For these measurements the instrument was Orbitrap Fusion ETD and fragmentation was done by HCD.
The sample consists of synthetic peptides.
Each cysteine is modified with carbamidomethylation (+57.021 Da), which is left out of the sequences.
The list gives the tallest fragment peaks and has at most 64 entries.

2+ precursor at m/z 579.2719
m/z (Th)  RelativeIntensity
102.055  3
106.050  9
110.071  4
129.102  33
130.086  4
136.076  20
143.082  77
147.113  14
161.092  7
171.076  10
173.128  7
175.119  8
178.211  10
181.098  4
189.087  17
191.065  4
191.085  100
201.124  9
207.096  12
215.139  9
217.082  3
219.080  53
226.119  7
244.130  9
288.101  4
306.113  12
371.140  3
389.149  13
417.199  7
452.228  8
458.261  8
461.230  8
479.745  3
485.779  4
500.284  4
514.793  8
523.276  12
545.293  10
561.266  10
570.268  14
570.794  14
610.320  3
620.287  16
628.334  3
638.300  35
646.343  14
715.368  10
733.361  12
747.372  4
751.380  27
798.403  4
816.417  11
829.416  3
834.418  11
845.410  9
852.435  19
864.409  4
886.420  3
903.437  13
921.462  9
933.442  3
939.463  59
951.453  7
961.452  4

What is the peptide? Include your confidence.
SMSTLDKTSTS (0.99)

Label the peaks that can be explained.
106.050 is y1; 189.087 is y2-18; 191.085 is a2; 207.096 is y2; 215.139 is int(TL); 219.080 is b2; 244.130 is int(DK); 288.101 is b3-18; 306.113 is b3; 389.149 is b4-18; 417.199 is int(STLD); 458.261 is int(TLDK); 461.230 is y9-18^2; 523.276 is y5; 570.268 is prec-18^2; 620.287 is y6-18; 638.300 is y6; 733.361 is y7-18; 751.380 is y7; 834.418 is y8-18; 852.435 is y8; 864.409 is b8; 921.462 is y9-18; 933.442 is b9-18; 939.463 is y9; 951.453 is b9

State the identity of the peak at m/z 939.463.
m/z: 939.463 | Ion: y9 | Description: the last 9 residues (STLDKTSTS), charge 1+

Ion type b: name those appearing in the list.
b2, b3, b8 and b9.

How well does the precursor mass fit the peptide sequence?
From the calculated m/z, 579.2714, an error of +0.9 ppm follows.

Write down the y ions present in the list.
y1, y2, y5, y6, y7, y8 and y9.